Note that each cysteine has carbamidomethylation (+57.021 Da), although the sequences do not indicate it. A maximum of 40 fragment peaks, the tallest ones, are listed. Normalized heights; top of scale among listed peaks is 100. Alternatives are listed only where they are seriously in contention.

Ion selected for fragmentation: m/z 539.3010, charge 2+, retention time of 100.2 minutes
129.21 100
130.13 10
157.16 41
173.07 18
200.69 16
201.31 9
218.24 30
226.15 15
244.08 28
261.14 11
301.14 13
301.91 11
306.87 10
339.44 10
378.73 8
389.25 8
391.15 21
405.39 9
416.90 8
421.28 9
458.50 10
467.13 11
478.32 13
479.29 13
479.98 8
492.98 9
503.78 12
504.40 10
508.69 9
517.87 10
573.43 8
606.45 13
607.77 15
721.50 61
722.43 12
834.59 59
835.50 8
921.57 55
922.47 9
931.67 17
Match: [Carbamyl]-LSLDQFLAK - probable, 85% / something unlisted - unlikely, 15%
Modifications: carbamylation on the N-terminus
Elemental formula: C49H80N12O15
Precursor error: +0.8 ppm
Explained intensity: 61%
Explained peaks:
129.21 → a1
157.16 → b1
218.24 → y2
226.15 → b2-H2O
244.08 → b2
478.32 → y4
606.45 → y5
721.50 → y6
722.43 → y6 iso1
834.59 → y7
835.50 → y7 iso1
921.57 → y8
922.47 → y8 iso1
931.67 → b8

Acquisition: The specimen is from Methylorubrum extorquens PA1. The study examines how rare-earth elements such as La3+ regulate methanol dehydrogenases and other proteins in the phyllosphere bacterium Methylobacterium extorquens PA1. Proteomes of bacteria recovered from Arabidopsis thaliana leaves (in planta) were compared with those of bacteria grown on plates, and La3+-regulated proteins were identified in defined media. Sample details: strain: PA1; material: bacterial cells; setting: in planta (Arabidopsis thaliana phyllosphere). Protease for the digest: trypsin. How were the spectra acquired? On Orbitrap Fusion, using HCD. MS2 resolution: low (0.5 m/z tolerance).